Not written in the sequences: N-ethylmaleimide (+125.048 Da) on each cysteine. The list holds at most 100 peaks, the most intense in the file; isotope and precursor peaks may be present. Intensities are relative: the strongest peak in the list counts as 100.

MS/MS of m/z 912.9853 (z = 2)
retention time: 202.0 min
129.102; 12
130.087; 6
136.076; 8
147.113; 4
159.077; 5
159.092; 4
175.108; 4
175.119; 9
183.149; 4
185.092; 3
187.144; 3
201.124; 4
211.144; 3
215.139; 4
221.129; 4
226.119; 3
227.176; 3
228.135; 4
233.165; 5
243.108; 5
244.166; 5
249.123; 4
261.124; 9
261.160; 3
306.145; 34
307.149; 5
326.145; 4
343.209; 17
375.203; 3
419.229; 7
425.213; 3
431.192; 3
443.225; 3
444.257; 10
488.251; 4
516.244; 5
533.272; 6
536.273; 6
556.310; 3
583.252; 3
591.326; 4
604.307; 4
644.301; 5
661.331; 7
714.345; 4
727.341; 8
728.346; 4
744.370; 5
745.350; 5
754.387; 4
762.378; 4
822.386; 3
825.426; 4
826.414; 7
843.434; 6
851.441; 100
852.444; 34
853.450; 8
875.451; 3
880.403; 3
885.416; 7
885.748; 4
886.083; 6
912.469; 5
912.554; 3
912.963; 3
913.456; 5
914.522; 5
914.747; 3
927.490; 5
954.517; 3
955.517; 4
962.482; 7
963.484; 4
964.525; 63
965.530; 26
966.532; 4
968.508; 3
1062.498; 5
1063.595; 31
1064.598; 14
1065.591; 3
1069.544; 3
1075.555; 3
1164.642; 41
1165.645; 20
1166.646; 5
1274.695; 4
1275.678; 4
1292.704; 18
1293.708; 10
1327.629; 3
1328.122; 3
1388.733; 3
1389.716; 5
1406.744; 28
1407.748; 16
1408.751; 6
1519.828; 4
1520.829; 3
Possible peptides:
1. SAFLNQTVLPYFTPAR (confidence 99%)
Monoisotopic mass: 1823.9570 Da; Precursor mass error: -0.5 ppm; Bonds covered: 13 of 15; Order taken from the database: S1-A2, P14-A15
What each peak is: 136.076 is Imm-Y, 159.077 is b2, 175.119 is y1, 183.149 is int LP-CO, 201.124 is int TV, 211.144 is int LP, 221.129 is int FT-CO, 228.135 is int LN, 233.165 is int FL-CO, 243.108 is int NQ, 249.123 is int FT, 261.124 is int PY, 261.160 is int FL, 306.145 is b3, 307.149 is b3 13C, 343.209 is y3, 375.203 is int FLN, 419.229 is b4, 443.225 is int NQTV, 444.257 is y4, 516.244 is b5-NH3, 533.272 is b5, 591.326 is y5, 644.301 is b6-NH3, 661.331 is b6, 744.370 is b7-H2O, 745.350 is b7-NH3, 754.387 is y6, 762.378 is b7, 843.434 is b8-H2O, 851.441 is y7, 852.444 is y7 13C, 853.450 is y7 13C2, 964.525 is y8, 965.530 is y8 13C, 966.532 is y8 13C2, 1063.595 is y9, 1064.598 is y9 13C, 1164.642 is y10, 1165.645 is y10 13C, 1166.646 is y10 13C2, 1274.695 is y11-H2O, 1275.678 is y11-NH3, 1292.704 is y11, 1293.708 is y11 13C, 1388.733 is y12-H2O, 1389.716 is y12-NH3, 1406.744 is y12, 1407.748 is y12 13C, 1408.751 is y12 13C2, 1519.828 is y13, 1520.829 is y13 13C

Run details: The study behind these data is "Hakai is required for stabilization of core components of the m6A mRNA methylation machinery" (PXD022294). Organism of origin: Drosophila melanogaster. The peptides result from digestion with trypsin. Which instrument and fragmentation? Q Exactive Plus and HCD.